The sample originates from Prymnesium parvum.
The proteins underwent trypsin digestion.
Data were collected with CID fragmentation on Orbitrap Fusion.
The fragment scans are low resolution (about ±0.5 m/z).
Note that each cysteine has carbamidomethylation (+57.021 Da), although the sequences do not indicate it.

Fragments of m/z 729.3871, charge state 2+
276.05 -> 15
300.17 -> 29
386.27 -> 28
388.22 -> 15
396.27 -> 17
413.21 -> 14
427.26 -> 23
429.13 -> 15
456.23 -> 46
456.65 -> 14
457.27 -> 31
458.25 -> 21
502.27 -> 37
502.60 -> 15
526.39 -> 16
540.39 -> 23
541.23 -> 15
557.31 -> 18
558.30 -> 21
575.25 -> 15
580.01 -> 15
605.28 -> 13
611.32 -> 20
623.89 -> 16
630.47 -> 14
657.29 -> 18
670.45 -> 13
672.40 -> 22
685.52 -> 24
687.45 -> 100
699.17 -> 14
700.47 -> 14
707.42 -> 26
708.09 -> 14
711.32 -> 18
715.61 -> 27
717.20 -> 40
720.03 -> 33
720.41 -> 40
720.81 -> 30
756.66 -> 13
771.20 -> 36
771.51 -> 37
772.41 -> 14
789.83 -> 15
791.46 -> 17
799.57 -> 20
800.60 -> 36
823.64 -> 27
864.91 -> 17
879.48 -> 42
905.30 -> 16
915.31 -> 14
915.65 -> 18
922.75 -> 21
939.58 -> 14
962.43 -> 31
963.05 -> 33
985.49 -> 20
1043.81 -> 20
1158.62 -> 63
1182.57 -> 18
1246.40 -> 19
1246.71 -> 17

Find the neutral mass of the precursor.
Neutral mass = 2 × (m/z − 1.00728) = 1456.760 Da.

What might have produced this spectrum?
LWDQDIGQLITR [almost certain, 99%]

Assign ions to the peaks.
[(276.05, "y2 +TR"), (502.27, "y4 +LI"), (630.47, "y5 +Q"), (687.45, "y6 +G"), (800.60, "y7 +I"), (915.65, "y8 +D"), (1043.81, "y9 +Q"), (1158.62, "y10 +D"), (580.01, "y10++"), (300.17, "b2 +LW"), (771.51, "b6"), (1182.57, "b10"), (670.45, "y6-NH3"), (526.39, "b4-NH3"), (720.41, "parent-H2O++"), (772.41, "b6 13C")]